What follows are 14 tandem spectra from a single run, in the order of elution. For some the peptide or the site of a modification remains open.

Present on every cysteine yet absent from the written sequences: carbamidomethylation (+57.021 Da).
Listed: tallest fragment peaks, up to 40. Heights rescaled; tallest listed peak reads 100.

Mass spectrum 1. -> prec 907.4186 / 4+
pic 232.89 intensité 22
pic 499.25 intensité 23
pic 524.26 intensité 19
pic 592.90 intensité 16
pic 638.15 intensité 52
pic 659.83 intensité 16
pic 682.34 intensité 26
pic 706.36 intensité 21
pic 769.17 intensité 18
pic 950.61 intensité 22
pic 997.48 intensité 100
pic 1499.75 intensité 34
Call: IWDPTPSHT(ph)PAGAATPGRGDTPGHATPGHGGATSSAR
Estimated confidence: 0.15
Close rivals: IWDPT(ph)PSHTPAGAATPGRGDTPGHATPGHGGATSSAR (confidence 0.15); IWDPTPSHTPAGAAT(ph)PGRGDTPGHATPGHGGATSSAR (confidence 0.10); IWDPTPSHTPAGAATPGRGDT(ph)PGHATPGHGGATSSAR (confidence 0.10); another sequence or form (confidence 0.50)
Ion assignments under the best match: 682.34 (y15++); 706.36 (y8); 997.48 (y11)

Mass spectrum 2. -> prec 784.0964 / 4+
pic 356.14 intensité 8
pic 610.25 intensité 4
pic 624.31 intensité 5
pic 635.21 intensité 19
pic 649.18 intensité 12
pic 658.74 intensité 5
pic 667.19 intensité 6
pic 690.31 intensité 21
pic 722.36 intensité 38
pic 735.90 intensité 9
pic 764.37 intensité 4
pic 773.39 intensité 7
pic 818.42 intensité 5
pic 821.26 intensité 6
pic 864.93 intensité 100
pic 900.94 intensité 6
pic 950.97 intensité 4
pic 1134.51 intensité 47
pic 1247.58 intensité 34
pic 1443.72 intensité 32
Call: SHMSGS(ph)PGPGGSNTAPSTPVIGGSDKPGMEEK
Estimated confidence: 0.45
Close rivals: SHMS(ph)GSPGPGGSNTAPSTPVIGGSDKPGMEEK (confidence 0.35); S(ph)HMSGSPGPGGSNTAPSTPVIGGSDKPGMEEK (confidence 0.10)
Ion assignments under the best match: 356.14 (b3); 624.31 (y12++); 649.18 (b6-H2O); 658.74 (b14-H2O++); 667.19 (b6); 690.31 (y6); 722.36 (y14++); 764.37 (y15-NH3++); 818.42 (y7); 821.26 (b8); 864.93 (y17++); 950.97 (y19++); 1134.51 (y11); 1247.58 (y12); 1443.72 (y14)

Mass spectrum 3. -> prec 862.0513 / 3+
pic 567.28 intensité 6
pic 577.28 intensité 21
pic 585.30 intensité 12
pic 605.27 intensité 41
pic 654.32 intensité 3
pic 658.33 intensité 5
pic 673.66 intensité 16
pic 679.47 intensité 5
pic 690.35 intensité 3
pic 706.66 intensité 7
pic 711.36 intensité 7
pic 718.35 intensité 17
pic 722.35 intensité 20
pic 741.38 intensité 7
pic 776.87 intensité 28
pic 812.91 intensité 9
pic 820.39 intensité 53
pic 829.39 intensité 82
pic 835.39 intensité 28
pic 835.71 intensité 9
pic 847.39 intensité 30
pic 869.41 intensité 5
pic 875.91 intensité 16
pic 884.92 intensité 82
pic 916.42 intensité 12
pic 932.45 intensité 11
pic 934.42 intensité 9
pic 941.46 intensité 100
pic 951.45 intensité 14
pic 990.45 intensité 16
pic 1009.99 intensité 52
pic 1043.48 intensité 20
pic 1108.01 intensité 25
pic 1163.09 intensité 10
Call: (pyro)-QQDLHLESPQRQPEYS(ph)PESPR
Estimated confidence: 0.80
Close rivals: (pyro)-QQDLHLESPQRQPEYSPES(ph)PR (confidence 0.15)
Ion assignments under the best match: 567.28 (y5-H2O); 577.28 (a5); 585.30 (y5); 605.27 (b5); 654.32 (y6-H3PO4); 658.33 (b11++); 718.35 (b6); 722.35 (b12++); 776.87 (y13-H3PO4++); 820.39 (y14-H3PO4++); 829.39 (precursor-H3PO4+++); 835.39 (b14++); 847.39 (b7); 884.92 (y15-H3PO4++); 916.42 (b8-H2O); 934.42 (b8); 941.46 (y16-H3PO4++); 951.45 (b16-H3PO4++); 990.45 (y16++); 1009.99 (y17-H3PO4++); 1043.48 (y9-H3PO4); 1108.01 (b19-H3PO4++)

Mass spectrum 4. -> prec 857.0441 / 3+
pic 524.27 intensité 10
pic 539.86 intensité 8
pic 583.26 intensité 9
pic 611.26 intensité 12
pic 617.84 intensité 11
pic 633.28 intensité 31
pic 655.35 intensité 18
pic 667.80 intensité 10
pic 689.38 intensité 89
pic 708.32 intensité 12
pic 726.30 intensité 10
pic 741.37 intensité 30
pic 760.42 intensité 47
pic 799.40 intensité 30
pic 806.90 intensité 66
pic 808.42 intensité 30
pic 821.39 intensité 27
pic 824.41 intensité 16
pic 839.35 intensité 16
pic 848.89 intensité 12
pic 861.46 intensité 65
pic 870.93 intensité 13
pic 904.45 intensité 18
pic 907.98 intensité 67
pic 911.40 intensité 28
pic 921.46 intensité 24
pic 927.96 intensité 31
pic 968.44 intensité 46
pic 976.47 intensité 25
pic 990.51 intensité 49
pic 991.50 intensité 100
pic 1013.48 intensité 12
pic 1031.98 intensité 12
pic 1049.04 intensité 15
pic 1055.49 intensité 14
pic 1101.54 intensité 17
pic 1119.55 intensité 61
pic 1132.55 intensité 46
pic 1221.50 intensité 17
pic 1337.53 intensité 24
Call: SFSKEELM(ox)SS(ph)DLEETAGSTSIPK
Estimated confidence: 0.55
Close rivals: SFSKEELM(ox)S(ph)SDLEETAGSTSIPK (confidence 0.35)
Ion assignments under the best match: 689.38 (y7); 708.32 (b6); 760.42 (y8); 821.39 (b7); 861.46 (y9); 904.45 (b8-CH4SO); 968.44 (b8); 990.51 (y10); 1055.49 (b9); 1101.54 (y11-H2O); 1119.55 (y11)

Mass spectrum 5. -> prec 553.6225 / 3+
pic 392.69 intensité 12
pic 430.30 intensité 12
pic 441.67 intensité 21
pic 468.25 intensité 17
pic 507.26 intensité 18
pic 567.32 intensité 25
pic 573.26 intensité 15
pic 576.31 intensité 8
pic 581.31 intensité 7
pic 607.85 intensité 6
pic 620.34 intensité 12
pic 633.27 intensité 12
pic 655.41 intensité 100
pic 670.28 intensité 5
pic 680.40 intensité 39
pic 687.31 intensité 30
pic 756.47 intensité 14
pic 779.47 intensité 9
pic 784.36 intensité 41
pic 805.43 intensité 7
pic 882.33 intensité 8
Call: TQT(ph)PPLGQTPQLGLK
Estimated confidence: 0.65
Close rivals: T(ph)QTPPLGQTPQLGLK (confidence 0.25)
Ion assignments under the best match: 430.30 (y4); 507.26 (b5-H3PO4); 620.34 (b6-H3PO4); 655.41 (y6); 756.47 (y7); 805.43 (b8-H3PO4)

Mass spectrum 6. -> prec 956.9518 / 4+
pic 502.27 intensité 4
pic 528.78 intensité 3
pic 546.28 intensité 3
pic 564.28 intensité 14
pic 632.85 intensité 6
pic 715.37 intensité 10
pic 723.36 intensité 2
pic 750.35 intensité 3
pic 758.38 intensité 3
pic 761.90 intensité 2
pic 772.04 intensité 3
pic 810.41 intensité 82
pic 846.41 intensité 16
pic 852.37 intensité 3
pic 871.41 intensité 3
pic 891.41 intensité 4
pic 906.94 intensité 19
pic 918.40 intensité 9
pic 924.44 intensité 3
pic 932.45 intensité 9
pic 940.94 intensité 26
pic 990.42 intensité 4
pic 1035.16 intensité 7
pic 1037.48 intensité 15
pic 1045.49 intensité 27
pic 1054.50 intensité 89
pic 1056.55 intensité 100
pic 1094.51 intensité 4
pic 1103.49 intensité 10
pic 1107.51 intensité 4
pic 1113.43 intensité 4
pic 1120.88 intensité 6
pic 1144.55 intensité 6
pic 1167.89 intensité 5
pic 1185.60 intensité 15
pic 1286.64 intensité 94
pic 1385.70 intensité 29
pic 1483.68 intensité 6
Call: NIS(ph)AGSLGSLLGHHHGQGAESDPHVTEPLMGGVPETR
Estimated confidence: 0.30
Close rivals: NISAGS(ph)LGSLLGHHHGQGAESDPHVTEPLMGGVPETR (confidence 0.25); NISAGSLGS(ph)LLGHHHGQGAESDPHVTEPLMGGVPETR (confidence 0.25); NISAGSLGSLLGHHHGQGAES(ph)DPHVTEPLMGGVPETR (confidence 0.10)
Ion assignments under the best match: 502.27 (y4); 528.78 (y10++); 564.28 (PHVTE internal); 715.37 (y7); 810.41 (y15++); 846.41 (y8); 932.45 (precursor-H3PO4++++); 1037.48 (b30+++); 1054.50 (b22-H3PO4++); 1056.55 (y10); 1103.49 (b22++); 1185.60 (y11); 1286.64 (y12); 1385.70 (y13)

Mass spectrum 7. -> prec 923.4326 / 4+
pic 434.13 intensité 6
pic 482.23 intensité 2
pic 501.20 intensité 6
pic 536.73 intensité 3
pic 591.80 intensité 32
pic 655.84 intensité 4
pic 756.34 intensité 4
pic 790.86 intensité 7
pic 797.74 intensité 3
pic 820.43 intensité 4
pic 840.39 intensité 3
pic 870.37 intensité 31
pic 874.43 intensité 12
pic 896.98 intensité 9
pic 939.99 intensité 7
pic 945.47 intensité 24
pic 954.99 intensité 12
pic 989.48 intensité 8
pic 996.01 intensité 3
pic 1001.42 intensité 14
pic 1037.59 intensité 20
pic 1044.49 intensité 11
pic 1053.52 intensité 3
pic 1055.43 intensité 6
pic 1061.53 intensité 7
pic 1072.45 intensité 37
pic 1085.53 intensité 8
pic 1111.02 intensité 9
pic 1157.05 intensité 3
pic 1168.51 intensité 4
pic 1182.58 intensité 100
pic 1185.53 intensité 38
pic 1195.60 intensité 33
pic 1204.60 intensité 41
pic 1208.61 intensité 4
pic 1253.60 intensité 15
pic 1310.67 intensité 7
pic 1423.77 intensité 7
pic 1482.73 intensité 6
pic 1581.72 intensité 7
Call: HNLFEDNMALPSESVSS(ph)LTDLKPPTGSNQASPAR
Estimated confidence: 0.40
Close rivals: HNLFEDNMALPSESVS(ph)SLTDLKPPTGSNQASPAR (confidence 0.40); another sequence or form (confidence 0.20)
Ion assignments under the best match: 501.20 (b8++); 536.73 (b9++); 591.80 (y12++); 655.84 (y13++); 756.34 (b6); 820.43 (y16++); 870.37 (b7); 954.99 (y19-H3PO4++); 1001.42 (b8); 1044.49 (y20-H2O++); 1053.52 (y20++); 1055.43 (b9-NH3); 1072.45 (b9); 1085.53 (y11); 1168.51 (b10-NH3); 1182.58 (y12); 1185.53 (b10); 1204.60 (y24-H3PO4++); 1253.60 (y24++); 1310.67 (y13); 1423.77 (y14); 1482.73 (b28-H3PO4++); 1581.72 (y30-NH3++)

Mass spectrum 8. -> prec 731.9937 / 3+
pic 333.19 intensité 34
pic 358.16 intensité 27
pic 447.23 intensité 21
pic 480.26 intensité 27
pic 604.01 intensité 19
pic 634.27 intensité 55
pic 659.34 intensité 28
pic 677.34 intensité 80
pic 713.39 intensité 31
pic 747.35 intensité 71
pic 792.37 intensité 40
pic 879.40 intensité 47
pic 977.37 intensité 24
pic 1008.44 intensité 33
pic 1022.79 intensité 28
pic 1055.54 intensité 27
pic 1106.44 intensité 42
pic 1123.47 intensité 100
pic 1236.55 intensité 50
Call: LIEDEFIIDESDQS(ph)FASR
Estimated confidence: 0.98
Ion assignments: 333.19 (y3); 480.26 (y4); 677.34 (y6-H3PO4); 747.35 (b6); 792.37 (y7-H3PO4); 879.40 (y8-H3PO4); 977.37 (y8); 1008.44 (y9-H3PO4); 1106.44 (y9); 1123.47 (y10-H3PO4); 1236.55 (y11-H3PO4)

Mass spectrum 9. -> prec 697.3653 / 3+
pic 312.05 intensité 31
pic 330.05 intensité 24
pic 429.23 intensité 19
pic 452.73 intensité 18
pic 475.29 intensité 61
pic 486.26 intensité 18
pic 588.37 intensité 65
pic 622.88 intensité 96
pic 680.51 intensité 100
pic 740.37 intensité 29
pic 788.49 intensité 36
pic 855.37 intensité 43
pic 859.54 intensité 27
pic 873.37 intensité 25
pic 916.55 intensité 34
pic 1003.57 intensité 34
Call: KLS(ph)FTESLTSGASLLTLNK
Estimated confidence: 0.40
Close rivals: KLSFT(ph)ESLTSGASLLTLNK (confidence 0.30); KLSFTES(ph)LTSGASLLTLNK (confidence 0.15); another sequence or form (confidence 0.15)
Ion assignments under the best match: 475.29 (y4); 588.37 (y5); 788.49 (y7); 855.37 (b7-H2O); 859.54 (y8); 873.37 (b7); 916.55 (y9); 1003.57 (y10)

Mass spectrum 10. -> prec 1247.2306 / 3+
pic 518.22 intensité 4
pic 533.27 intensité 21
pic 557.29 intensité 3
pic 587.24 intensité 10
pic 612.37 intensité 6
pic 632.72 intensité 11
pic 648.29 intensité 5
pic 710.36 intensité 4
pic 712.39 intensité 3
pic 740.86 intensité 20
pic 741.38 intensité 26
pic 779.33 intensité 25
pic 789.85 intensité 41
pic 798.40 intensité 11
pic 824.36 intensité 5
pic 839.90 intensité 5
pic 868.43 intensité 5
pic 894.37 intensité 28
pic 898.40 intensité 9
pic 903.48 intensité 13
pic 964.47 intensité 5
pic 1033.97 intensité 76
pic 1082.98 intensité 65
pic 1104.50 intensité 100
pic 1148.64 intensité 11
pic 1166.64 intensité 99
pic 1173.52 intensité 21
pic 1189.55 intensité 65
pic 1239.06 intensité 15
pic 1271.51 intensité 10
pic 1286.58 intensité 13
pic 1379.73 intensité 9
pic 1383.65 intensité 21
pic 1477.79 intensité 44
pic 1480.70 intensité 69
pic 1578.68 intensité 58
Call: LAALKDEPQTVPDVPSFGES(ph)PPLS(ph)PIDMDTQER
Estimated confidence: 0.55
Close rivals: LAALKDEPQTVPDVPS(ph)FGESPPLS(ph)PIDMDTQER (confidence 0.30)
Ion assignments under the best match: 518.22 (PSFGE internal); 533.27 (y4); 612.37 (b6); 648.29 (y5); 740.86 (y13-H3PO4++); 779.33 (y6); 789.85 (y13++); 824.36 (y14-H3PO4++); 894.37 (y7); 1082.98 (y19-H3PO4++); 1104.50 (y9); 1148.64 (b11-H2O); 1166.64 (b11); 1173.52 (y10-H3PO4); 1271.51 (y10); 1383.65 (y12-H3PO4); 1477.79 (b14); 1480.70 (y13-H3PO4); 1578.68 (y13)

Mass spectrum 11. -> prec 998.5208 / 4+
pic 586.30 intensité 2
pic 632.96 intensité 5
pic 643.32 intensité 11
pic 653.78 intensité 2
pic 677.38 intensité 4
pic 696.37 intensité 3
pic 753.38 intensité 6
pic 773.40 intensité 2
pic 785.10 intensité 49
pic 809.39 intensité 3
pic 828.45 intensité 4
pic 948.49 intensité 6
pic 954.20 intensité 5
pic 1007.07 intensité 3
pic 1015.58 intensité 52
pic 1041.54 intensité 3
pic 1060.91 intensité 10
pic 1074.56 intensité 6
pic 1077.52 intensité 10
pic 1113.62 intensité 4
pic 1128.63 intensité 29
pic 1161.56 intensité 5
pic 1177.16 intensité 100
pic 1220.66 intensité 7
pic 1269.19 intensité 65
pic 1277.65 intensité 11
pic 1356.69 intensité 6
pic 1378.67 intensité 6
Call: GGTLGGGTLGPPS(ph)PPGAPSPPEPGGEIELVFRPHPLLVEK
Estimated confidence: 0.35
Close rivals: GGTLGGGT(ph)LGPPSPPGAPSPPEPGGEIELVFRPHPLLVEK (confidence 0.10); GGT(ph)LGGGTLGPPSPPGAPSPPEPGGEIELVFRPHPLLVEK (confidence 0.10); another sequence or form (confidence 0.45)
Ion assignments under the best match: 677.38 (y18+++); 696.37 (b9-H2O); 753.38 (b10-H2O); 785.10 (y21+++); 1007.07 (y18-NH3++); 1015.58 (y18++); 1128.63 (y20++); 1177.16 (y21++); 1220.66 (y22++); 1269.19 (y23++); 1356.69 (b17-H3PO4)

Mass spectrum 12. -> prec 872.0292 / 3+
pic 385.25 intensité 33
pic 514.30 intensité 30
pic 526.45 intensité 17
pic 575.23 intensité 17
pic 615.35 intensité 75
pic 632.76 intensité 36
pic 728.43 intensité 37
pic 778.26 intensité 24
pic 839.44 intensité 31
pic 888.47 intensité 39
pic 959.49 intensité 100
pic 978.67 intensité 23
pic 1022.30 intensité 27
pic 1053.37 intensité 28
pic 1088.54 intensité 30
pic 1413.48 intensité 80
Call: HMDS(ph)QVEDEFDLEACLTEPLR
Estimated confidence: 0.90
Ion assignments: 385.25 (y3); 514.30 (y4); 615.35 (y5); 728.43 (y6); 778.26 (b6); 888.47 (y7); 959.49 (y8); 1088.54 (y9); 1413.48 (b11)

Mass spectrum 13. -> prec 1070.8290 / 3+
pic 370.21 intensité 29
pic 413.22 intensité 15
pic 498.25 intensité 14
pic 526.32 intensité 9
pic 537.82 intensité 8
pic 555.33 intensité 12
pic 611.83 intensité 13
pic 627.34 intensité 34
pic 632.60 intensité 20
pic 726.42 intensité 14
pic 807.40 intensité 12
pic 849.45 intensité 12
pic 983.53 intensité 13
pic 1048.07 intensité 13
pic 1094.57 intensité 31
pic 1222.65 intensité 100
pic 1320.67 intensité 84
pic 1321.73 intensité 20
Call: QLQPASELWSS(ph)DGAAGLVGS(ph)LQEVTIHEK
Estimated confidence: 0.30
Close rivals: QLQPAS(ph)ELWSSDGAAGLVGS(ph)LQEVTIHEK (confidence 0.30); QLQPASELWS(ph)SDGAAGLVGS(ph)LQEVTIHEK (confidence 0.25)
Ion assignments under the best match: 370.21 (b3); 413.22 (y3); 498.25 (PASEL internal); 611.83 (y11-H3PO4++); 627.34 (y5); 726.42 (y6); 849.45 (b8-H2O); 983.53 (y8); 1222.65 (y11-H3PO4); 1321.73 (y12-H3PO4)

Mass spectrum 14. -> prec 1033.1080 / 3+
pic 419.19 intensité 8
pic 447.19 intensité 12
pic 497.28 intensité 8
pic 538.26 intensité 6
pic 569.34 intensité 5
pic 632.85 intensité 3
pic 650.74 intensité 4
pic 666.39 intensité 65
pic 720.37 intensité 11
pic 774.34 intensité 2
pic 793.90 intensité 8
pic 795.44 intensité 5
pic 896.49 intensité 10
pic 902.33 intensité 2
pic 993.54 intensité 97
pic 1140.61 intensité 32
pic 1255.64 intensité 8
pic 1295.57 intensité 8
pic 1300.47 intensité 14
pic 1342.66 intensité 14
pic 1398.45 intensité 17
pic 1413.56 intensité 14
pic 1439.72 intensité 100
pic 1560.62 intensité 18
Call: KTS(ph)FDQDS(ph)DVDIFPSDFPTEPPSLPR
Estimated confidence: 0.50
Close rivals: KT(ph)SFDQDS(ph)DVDIFPSDFPTEPPSLPR (confidence 0.30); KT(ph)S(ph)FDQDSDVDIFPSDFPTEPPSLPR (confidence 0.15)
Ion assignments under the best match: 447.19 (FPSD internal); 497.28 (y9++); 569.34 (y5); 650.74 (b11-H3PO4++); 666.39 (y6); 720.37 (y13++); 793.90 (y14++); 795.44 (y7); 896.49 (y8); 902.33 (b7); 993.54 (y9); 1140.61 (y10); 1255.64 (y11); 1300.47 (b11-H3PO4); 1342.66 (y12); 1398.45 (b11); 1439.72 (y13); 1560.62 (b13-H3PO4)

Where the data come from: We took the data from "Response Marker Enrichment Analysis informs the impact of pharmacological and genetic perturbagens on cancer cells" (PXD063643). Sample source (organism): Homo sapiens. Recorded for this sample: strain: HL-60; material: acute myeloid leukaemia cell line cells; health: acute myeloid leukaemia; treatment: cytarabine; dose: 2 µM; time: 2 h; extract: phosphopeptide enrichment (TiO2). The peptides result from digestion with trypsin. MS instrument: Q Exactive.